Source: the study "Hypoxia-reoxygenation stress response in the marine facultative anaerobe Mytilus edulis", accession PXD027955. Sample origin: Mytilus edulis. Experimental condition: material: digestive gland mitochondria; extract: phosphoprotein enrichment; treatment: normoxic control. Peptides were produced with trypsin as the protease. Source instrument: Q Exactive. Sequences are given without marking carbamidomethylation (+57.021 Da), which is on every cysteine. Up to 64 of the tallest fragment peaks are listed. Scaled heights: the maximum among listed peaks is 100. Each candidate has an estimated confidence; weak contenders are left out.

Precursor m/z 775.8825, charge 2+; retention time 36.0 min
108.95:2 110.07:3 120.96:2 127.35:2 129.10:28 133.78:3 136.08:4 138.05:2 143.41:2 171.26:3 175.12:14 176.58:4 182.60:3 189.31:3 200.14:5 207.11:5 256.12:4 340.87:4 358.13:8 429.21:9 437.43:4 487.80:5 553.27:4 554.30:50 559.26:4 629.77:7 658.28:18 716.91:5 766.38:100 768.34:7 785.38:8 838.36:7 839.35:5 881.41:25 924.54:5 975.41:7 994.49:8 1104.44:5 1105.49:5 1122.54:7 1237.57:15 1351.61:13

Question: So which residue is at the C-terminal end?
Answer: Arginine (R).

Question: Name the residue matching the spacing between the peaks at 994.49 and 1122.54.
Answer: Gap of 128.05 observed, consistent with residue mass 128.06 for glutamine (Q).

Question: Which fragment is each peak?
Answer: 175.12 is y1; 554.30 is y4; 766.38 is y6; 881.41 is y7; 994.49 is y8; 1122.54 is y9; 1237.57 is y10; 1351.61 is y11; 200.14 is b2; 429.21 is b4; 785.38 is b7; 553.27 is y9-NH3²⁺; 768.34 is b7-NH3; 358.13 is internal-NDQ; 110.07 is imm. H

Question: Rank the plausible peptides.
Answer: AKNDQIDPDHLER
Confidence in the match: 99%
Lower-ranked matches: none close

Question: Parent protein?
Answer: Uncharacterized protein (MEDL_5060, A0A8S3Q620), residues 226 to 238.

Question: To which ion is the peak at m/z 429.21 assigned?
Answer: The ion b4 accounts for m/z 429.21: the first 4 residues (AKND), charge 1+.

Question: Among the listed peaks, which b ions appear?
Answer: b2, b4 and b7.

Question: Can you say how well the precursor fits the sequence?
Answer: We calculate m/z 775.8815, so the error is +1.3 ppm.